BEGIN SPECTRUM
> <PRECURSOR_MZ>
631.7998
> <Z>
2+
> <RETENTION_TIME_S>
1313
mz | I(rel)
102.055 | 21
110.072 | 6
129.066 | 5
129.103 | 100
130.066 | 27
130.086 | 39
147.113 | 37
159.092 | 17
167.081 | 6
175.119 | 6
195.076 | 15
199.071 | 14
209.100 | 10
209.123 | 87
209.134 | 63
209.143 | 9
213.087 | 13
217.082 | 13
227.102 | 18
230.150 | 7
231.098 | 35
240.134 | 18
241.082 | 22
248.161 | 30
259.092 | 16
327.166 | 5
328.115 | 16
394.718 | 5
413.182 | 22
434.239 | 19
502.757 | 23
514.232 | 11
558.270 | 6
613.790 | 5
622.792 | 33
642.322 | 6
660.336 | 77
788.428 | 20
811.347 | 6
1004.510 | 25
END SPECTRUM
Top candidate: EESEKPEWTK
Assignment confidence: 0.99
Modified residues: none; Calculated mass: 1261.5826 Da; Matched intensity: 70%; Bonds covered: 6 of 9; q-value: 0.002; Order not shown by the fragments: S3-E4, P6-E7
Fragment ions:
147.113  y1
248.161  y2
434.239  y3
660.336  y5
788.428  y6
394.718  y6++
1004.510  y8
502.757  y8++
259.092  b2
129.103  y1-H2O
130.086  y1-NH3
230.150  y2-H2O
642.322  y5-H2O
558.270  y9-H2O++
241.082  b2-H2O
328.115  b3-H2O
811.347  b7-H2O
102.055  a1
231.098  a2
622.792  precursor-H2O++
199.071  internal ES-H2O
217.082  internal ES
227.102  internal PE
413.182  internal PEW
514.232  internal PEWT
159.092  immonium W

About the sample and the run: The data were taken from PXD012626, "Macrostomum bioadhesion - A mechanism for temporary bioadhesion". Sample origin: Macrostomum lignano. Recorded for this sample: strain: DV1; material: tail tissue; extract: deglycosylated. Proteins were proteolysed with trypsin. Instrument used: Q Exactive. Fragmentation used: HCD.